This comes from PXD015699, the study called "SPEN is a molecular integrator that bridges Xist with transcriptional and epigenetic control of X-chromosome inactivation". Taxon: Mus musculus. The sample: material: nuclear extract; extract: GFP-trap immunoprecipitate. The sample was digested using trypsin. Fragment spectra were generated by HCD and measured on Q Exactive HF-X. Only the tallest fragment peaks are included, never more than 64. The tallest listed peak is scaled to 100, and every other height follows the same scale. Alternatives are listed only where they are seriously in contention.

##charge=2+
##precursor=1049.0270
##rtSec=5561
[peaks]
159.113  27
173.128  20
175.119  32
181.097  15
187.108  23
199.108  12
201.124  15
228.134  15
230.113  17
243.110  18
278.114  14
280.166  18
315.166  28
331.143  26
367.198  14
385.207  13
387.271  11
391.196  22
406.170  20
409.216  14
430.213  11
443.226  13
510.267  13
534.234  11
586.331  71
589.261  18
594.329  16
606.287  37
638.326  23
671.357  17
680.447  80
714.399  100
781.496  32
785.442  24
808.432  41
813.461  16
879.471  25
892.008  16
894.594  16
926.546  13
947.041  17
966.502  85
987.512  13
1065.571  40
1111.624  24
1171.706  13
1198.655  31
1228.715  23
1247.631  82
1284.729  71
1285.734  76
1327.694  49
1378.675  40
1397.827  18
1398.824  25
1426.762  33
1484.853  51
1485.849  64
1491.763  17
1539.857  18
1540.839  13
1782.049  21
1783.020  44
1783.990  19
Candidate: SLQNYIMPYAMAPILDEK
How sure: 90%
Formula: C95H149N21O28S2; Calculated monoisotopic mass: 2096.0322 Da; Mass error: +3.4 ppm; Share of listed intensity explained: 23%; Organism: Mus musculus; Order taken from the database: S1-L2, Q3-N4, P8-Y9, A10-M11, P13-K18
Identified fragments: 714.399 is y6 | 785.442 is y7 | 987.512 is y9 | 1247.631 is y11 | 1378.675 is y12 | 1491.763 is y13 | 201.124 is b2 | 443.226 is b4 | 606.287 is b5 | 589.261 is b5-NH3 | 173.128 is a2 | 391.196 is int. NYI | 406.170 is int. QNY | 534.234 is int. PYAMA